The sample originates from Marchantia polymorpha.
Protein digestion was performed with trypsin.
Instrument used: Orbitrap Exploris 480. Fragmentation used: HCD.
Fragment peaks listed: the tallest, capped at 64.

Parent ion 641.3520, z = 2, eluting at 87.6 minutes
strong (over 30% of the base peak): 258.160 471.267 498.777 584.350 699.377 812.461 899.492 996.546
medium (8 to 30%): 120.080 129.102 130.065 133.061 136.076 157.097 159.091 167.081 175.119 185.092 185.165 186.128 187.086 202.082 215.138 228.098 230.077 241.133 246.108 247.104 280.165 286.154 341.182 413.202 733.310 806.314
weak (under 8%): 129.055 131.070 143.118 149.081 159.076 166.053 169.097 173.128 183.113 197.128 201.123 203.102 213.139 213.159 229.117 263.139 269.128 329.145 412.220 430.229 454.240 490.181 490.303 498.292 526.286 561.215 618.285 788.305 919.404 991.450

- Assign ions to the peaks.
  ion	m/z
y1 +R	175.119
y4 +PAQ	471.267
y5 +I	584.350
y6 +D	699.377
y7 +L	812.461
y8 +S	899.492
y9 +P	996.546
y9++	498.777
b2 +WV	286.154
y4-NH3	454.240
a2	258.160
int. PS-CO	157.097
int. PS-H2O	167.081
int. PA	169.097
int. SL-CO	173.128
int. SL-H2O	183.113
int. PS	185.092
int. VP	197.128
int. SL	201.123
int. LD	229.117
int. PSLD	413.202
int. PSLDI	526.286
imm(W)	159.091

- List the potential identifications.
  #1 WVPSLDIPAQR: 99%

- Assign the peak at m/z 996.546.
  Peak at m/z 996.546, assigned y9: the last 9 residues (PSLDIPAQR), charge 1+.

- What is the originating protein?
  RING-type domain-containing protein (Mp_3g24630, A0AAF6B4E7), residues 615 to 625 (shared; other genes: 1).

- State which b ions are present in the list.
  b2.